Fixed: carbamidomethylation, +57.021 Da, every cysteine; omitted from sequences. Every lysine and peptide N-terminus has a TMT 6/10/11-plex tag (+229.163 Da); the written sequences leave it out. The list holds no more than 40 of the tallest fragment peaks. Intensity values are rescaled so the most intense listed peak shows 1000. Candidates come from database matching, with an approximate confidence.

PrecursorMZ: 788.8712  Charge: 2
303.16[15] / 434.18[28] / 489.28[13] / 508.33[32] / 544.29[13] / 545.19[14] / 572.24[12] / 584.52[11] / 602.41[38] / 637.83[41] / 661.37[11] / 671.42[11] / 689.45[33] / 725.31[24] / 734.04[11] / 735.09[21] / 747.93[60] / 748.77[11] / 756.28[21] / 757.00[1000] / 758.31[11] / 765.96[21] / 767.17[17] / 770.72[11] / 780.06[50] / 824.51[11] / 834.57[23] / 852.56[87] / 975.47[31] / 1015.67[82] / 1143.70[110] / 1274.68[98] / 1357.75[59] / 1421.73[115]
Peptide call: SATISYYQMM(ox)H
How sure: very strong, 99%
Alternative assignments: none found
Chemical formula: C66[13C]4H106N15[15N]O21S2
Theoretical neutral mass: 1575.7264 Da
Precursor mass error: +0.9 ppm
From protein: Rho GTPase-activating protein 45 (ARHGAP45, Q92619)
Position in protein: 504-514
Peptide ends: one end was not made by the enzyme
Marked peaks: y2 = 303.16 | y3 = 434.18 | y4-H2O = 544.29 | b4 = 602.41 | b5-H2O = 671.42 | b5 = 689.45 | y5 = 725.31 | p-H2O++ = 780.06 | b6-H2O = 834.57 | b6 = 852.56 | y7 = 975.47 | b7 = 1015.67 | b8 = 1143.70 | b9 = 1274.68 | b10 = 1421.73

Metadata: The sample was sourced from Homo sapiens. Sample conditions: run type: fraction series; strain: Jurkat; material: cells; health: T-cell acute lymphoblastic leukemia cell line; time: 4 hours; tmt channels: vehicle (DMSO) x3, ALV1 1 µM, ALV2 1 µM; fraction: 19. The protease used was trypsin. Instrument: Orbitrap Fusion Lumos, CID. Fragment m/z values are accurate only to about 0.5.